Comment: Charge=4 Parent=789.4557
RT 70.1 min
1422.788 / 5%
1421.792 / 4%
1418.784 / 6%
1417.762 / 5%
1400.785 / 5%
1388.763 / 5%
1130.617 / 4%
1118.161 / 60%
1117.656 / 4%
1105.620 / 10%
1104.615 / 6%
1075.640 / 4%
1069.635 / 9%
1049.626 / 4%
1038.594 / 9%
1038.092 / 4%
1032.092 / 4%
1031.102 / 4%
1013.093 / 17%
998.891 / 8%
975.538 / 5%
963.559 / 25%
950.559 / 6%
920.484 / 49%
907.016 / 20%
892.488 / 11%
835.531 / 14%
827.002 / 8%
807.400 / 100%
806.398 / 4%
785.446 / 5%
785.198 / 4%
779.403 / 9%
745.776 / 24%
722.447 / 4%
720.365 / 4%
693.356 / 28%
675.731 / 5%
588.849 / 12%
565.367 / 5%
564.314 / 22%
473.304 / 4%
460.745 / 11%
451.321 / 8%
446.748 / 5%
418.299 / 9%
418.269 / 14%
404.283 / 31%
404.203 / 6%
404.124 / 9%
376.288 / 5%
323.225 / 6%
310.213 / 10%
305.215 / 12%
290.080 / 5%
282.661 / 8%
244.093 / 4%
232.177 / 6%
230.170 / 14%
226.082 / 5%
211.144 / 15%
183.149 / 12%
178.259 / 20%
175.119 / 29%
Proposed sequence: [TMTpro]-VC[Carbamidomethyl]ENIPIVLC[Carbamidomethyl]GNK[TMTpro]VDIK[TMTpro]DR (confident, 99%)
Chemical formula: C119[13C]21H239N31[15N]6O39S2
Precursor mass error: +3.6 ppm
Intensity explained: 73%
Bonds covered: 15 of 18
Order not fixed by the main ion series: G11-K13, K17-D18
Interpreted peaks: 175.119 y1, 183.149 int IP-CO, 211.144 int IP, 226.082 int EN-H2O, 244.093 int EN, 290.080 int C[Carbamidomethyl]E, 305.215 cleaved tag, 310.213 int PIV, 376.288 a1, 404.124 int C[Carbamidomethyl]EN, 404.283 b1, 418.269 y4++, 564.314 b2, 675.731 y12+++, 693.356 b3, 722.447 y3, 745.776 y14+++, 779.403 a4, 785.198 precursor-NH3++++, 785.446 precursor-NH3++++ isotope, 807.400 b4, 827.002 y9++, 835.531 y4, 892.488 a5, 907.016 y10++, 920.484 b5, 950.559 y5, 963.559 y11++, 1013.093 y12++, 1049.626 y6, 1069.635 y13++, 1118.161 y14++, 1130.617 b7

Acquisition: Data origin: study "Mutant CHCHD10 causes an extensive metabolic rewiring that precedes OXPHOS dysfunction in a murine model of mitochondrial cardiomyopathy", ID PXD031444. The biological material was derived from Mus musculus. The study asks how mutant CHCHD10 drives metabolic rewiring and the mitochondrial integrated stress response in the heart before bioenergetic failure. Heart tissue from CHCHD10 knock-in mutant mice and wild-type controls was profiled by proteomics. Recorded for this sample: material: heart. The proteins were cleaved with trypsin. Precursors were fragmented using HCD; instrument: Orbitrap Fusion Lumos.